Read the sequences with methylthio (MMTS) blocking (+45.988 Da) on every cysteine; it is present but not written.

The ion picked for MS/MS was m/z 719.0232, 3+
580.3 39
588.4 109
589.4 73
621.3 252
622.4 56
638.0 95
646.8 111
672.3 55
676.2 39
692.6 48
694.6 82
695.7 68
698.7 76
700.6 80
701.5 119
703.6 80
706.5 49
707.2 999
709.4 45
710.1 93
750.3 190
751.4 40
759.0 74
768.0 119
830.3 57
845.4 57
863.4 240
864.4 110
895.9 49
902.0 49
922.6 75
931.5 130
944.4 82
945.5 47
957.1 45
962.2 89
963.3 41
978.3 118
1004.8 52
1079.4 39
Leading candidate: ELYKDVDVNTDLEPMVFK - firm
Formula: C97H151N21O32S; Theoretical neutral mass: 2154.0555 Da; Mass error: -3.6 ppm; Intensity explained: 40%; Precursor neutral mass: 2154.048 Da
Labelled peaks:
* 621.3 = y5+
* 750.3 = y6+ +E
* 863.4 = y7+ +L
* 978.3 = y8+ +D
* 1079.4 = y9+ +T
* 957.1 = y16++
* 703.6 = b12++
* 768.0 = b13++ +E
* 931.5 = b16++ +PMV
* 944.4 = b8-H2O+
* 638.0 = b11-H2O++ or y11-H2O++
* 646.8 = y11++ or b11++
* 622.4 = y5+ iso1
* 751.4 = y6+ iso1
* 864.4 = y7+ iso1

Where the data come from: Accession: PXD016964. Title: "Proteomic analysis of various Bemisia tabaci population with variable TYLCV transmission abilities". This one is from Bemisia tabaci. Sample conditions: material: whole adult insects; medium: cotton seedlings. Enzyme: trypsin. Instrument used: LTQ Orbitrap Velos. Low-resolution MS/MS; allow 0.5 m/z on fragment masses.